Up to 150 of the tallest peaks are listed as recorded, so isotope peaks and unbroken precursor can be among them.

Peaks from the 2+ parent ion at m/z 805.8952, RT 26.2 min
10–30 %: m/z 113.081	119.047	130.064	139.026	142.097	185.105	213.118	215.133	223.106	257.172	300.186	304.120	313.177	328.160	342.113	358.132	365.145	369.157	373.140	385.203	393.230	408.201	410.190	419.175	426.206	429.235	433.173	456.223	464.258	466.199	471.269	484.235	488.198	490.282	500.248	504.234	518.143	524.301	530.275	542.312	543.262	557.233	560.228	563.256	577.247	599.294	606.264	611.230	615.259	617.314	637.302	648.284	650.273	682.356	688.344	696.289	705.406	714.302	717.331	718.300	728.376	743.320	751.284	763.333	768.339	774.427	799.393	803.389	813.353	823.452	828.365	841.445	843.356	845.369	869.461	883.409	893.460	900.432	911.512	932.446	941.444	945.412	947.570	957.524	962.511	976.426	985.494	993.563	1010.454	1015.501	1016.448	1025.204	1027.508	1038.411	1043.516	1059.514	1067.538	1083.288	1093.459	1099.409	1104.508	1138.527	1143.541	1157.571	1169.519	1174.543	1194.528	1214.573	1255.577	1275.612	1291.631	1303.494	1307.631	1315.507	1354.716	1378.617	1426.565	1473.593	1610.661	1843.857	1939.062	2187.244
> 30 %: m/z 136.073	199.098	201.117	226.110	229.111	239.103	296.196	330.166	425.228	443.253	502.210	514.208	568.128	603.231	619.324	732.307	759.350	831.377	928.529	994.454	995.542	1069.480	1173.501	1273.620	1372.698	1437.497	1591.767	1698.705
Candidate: ITVEVPTTSDTEVYG - 0.99
Modifications: none
Calculated monoisotopic mass: 1609.7723 Da
From protein: NEDD4 family-interacting protein 2 (NDFIP2, Q9NV92)
Position in protein: 154-168
Measured neutral mass: 1609.776 Da
Stretches of unproven order: I1-T2, V3-E4, P6-T8, T11-E12, Y14-G15
Peak identities: 136.073 (immonium Y); 215.133 (b2); 239.103 (y2); 296.196 (b3-H2O); 304.120 (int(TSD)); 330.166 (int(TVE)); 425.228 (b4-H2O); 429.235 (int(TVEV)); 443.253 (b4); 502.210 (int(PTTSD)); 524.301 (b5-H2O); 542.312 (b5); 823.452 (b8-H2O); 841.445 (b8); 928.529 (b9); 1043.516 (b10); 1069.480 (y10); 1255.577 (b12-H2O); 1273.620 (b12); 1354.716 (b13-H2O); 1372.698 (b13); 1378.617 (y13-H2O)

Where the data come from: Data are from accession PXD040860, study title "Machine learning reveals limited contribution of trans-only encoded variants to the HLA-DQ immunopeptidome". The biological material was derived from Homo sapiens. Conditions of this sample: run type: fraction series; strain: IHW09031; material: HLA-homozygous B lymphoblastoid cells; medium: RPMI with 15% fetal bovine serum and sodium pyruvate; extract: HLA-DQ-bound peptides (SPVL3 antibody affinity eluate); fraction: RP-HPLC fraction 21. The peptides were not produced by a protease digestion step. The mass spectrometer used for acquisition was TripleTOF 5600.